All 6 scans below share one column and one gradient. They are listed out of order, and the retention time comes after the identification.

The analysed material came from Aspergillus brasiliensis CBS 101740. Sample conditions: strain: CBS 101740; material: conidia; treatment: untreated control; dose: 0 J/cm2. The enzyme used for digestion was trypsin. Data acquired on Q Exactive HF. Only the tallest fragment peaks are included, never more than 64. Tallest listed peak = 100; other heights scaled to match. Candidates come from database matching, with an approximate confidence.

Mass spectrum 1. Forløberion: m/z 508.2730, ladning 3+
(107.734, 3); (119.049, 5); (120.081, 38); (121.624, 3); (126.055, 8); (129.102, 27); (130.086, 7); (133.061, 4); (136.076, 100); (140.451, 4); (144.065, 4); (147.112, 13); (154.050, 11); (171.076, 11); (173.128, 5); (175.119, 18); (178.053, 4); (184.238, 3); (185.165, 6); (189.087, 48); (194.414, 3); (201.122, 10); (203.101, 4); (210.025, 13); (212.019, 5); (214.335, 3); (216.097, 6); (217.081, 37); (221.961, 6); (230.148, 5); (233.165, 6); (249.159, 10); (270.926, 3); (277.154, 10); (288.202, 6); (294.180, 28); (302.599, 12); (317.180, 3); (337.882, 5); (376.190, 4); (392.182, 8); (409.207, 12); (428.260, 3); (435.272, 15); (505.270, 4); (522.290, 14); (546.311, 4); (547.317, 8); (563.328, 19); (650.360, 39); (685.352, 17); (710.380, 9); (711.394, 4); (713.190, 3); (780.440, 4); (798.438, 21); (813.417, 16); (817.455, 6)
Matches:
1) TKVAFYYSQFLR (99%)
Annotated peaks: imm. F 120.081, imm. Y 136.076, y1 175.119, b2 230.148, y2 288.202, y3 435.272, y4-NH3 546.311, b5 547.317, y4 563.328, y5 650.360, b6 710.380, y11++ 711.394, y6 813.417
RT: 55.7 min

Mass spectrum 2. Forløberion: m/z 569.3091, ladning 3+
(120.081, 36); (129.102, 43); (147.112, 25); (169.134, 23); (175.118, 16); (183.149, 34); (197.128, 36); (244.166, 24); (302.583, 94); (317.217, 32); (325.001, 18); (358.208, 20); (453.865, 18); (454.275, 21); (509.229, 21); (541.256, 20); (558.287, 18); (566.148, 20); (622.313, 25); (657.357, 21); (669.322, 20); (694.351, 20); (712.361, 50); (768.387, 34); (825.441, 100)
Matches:
1) VPLTDNQIIEEHLGK (99%)
Annotated peaks: y1-H2O 129.102, y1 147.112, a2 169.134, b2 197.128, y3 317.217, y4 454.275, PLTDN internal 541.256, b6-H2O 622.313, PLTDNQ internal 669.322, y6-H2O 694.351, y6 712.361, b7 768.387, y7 825.441
RT: 47.6 min

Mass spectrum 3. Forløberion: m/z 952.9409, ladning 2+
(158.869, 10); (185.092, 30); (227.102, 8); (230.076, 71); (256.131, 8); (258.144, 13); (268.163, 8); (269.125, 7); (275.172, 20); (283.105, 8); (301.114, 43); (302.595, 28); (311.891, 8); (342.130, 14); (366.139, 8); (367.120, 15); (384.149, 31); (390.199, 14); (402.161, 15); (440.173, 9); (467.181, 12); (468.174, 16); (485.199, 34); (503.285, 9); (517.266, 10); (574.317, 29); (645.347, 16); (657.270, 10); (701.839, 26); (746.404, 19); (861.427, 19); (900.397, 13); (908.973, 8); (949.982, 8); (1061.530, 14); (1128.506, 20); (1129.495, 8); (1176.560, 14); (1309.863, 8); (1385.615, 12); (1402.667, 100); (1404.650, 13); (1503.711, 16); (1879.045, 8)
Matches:
1) DNATTPEDSLDTAALDQK (99%)
Annotated peaks: PE internal 227.102, b2 230.076, y2-NH3 258.144, y2 275.172, b3-H2O 283.105, b3 301.114, PED internal 342.130, b4-H2O 384.149, y3 390.199, b4 402.161, b5-H2O 485.199, y4 503.285, y5 574.317, y6 645.347, PEDSLD internal 657.270, y13++ 701.839, y7 746.404, y8 861.427, y10 1061.530, y11 1176.560, y13 1402.667, y14 1503.711
RT: 50.6 min

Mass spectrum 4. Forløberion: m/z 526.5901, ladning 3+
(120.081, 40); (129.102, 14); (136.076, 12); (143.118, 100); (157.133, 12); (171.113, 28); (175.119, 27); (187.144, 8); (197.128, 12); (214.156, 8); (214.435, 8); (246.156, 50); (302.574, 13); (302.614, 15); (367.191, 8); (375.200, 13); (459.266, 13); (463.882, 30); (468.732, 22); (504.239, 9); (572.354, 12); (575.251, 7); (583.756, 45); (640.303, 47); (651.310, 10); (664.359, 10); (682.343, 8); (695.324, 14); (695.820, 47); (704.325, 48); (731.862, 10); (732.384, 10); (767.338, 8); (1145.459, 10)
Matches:
1) GLQIDDREFEEAR (99%)
Annotated peaks: imm. F 120.081, a2 143.118, b2 171.113, y1 175.119, y2 246.156, y3 375.200, y7++ 468.732, y4 504.239, y9-NH3++ 575.251, y9++ 583.756, y10++ 640.303, y5 651.310, y11-H2O++ 695.324, y11-NH3++ 695.820, y11++ 704.325
RT: 42.0 min

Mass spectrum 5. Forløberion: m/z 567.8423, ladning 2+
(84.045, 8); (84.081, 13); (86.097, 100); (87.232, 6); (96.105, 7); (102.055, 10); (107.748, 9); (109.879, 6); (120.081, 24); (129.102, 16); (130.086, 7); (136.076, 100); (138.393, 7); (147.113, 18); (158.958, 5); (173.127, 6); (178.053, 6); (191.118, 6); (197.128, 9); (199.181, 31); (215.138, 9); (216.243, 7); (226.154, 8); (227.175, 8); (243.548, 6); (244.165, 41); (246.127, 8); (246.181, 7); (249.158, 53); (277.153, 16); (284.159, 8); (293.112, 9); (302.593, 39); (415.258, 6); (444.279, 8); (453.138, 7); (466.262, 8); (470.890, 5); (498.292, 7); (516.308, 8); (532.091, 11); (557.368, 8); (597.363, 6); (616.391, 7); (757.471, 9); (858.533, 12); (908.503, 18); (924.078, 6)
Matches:
1) YLTSLITVPK (99%)
Annotated peaks: imm. K-NH3 84.081, imm. L/I 86.097, y1-H2O 129.102, y1-NH3 130.086, imm. Y 136.076, y1 147.113, VP internal 197.128, LI-CO internal 199.181, LT internal 215.138, y2-H2O 226.154, LI internal 227.175, y2 244.165, a2 249.158, b2 277.153, y4 444.279, y5 557.368, y7 757.471, y8 858.533
RT: 58.8 min

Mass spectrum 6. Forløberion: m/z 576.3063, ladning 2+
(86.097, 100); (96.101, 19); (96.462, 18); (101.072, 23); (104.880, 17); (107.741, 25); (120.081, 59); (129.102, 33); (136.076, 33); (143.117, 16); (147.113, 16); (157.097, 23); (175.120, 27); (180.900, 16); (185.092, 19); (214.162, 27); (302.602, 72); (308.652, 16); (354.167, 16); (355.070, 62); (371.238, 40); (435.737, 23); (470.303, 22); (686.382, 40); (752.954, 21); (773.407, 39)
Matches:
1) [Gln->pyro-Glu]-QGLPSSEVPVR (99%)
Annotated peaks: imm. L/I 86.097, imm. Q 101.072, y1 175.120, y3 371.238, y8++ 435.737, y4 470.303, y6 686.382, y7 773.407
RT: 52.7 min